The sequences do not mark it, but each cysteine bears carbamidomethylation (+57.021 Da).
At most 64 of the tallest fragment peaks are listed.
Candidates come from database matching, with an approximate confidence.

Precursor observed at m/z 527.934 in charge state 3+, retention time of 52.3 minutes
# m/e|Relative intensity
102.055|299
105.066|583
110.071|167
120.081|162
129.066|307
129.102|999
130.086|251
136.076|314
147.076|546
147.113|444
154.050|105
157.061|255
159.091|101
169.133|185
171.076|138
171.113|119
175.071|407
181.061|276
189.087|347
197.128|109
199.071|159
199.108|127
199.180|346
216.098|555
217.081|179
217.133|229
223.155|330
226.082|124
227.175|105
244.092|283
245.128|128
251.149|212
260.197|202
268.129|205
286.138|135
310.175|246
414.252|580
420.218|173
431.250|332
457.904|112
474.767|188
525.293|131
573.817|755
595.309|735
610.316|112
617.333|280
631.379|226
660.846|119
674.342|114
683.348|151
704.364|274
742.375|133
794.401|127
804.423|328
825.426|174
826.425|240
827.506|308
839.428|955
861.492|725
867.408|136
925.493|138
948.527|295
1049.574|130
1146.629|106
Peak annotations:
imm F: 120.081
y(1)-18: 129.102
y(1)-17: 130.086
a(2): 147.076
y(1): 147.113
b(2)-18: 157.061
b(2): 175.071
b(3)-18: 244.092
y(2): 260.197
int. SPT-18: 268.129
int. SPT: 286.138
y(8)^2+: 431.250
y(9)^2+: 474.767
y(10)^2+: 525.293
y(11)^2+: 573.817
y(12)^2+: 617.333
y(13)^2+: 660.846
y(14)^2+: 704.364
y(8): 861.492
y(9): 948.527
y(10): 1049.574
y(11): 1146.629
Possible sequences:
* SSSSSPTSPGSFRGLK, almost certain, 99%
Modifications: none | Monoisotopic mass: 1580.7794 Da | Share of listed intensity explained: 41% | Cleavages seen: 9 of 15 | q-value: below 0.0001 | Protein match: Serine/threonine-protein kinase DCLK2 (DCLK2, Q8N568) | Order not fixed by the main ion series: P9-G14

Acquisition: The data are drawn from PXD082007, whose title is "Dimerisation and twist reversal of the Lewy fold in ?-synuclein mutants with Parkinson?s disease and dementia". The sample originates from Homo sapiens. Recorded for this sample: material: brain; extract: sarkosyl-insoluble fraction; clinical group: Parkinson's disease; method: label-free LC-MS/MS, Q Exactive Plus. Peptides were generated by digestion with trypsin. Fragmentation mode: HCD.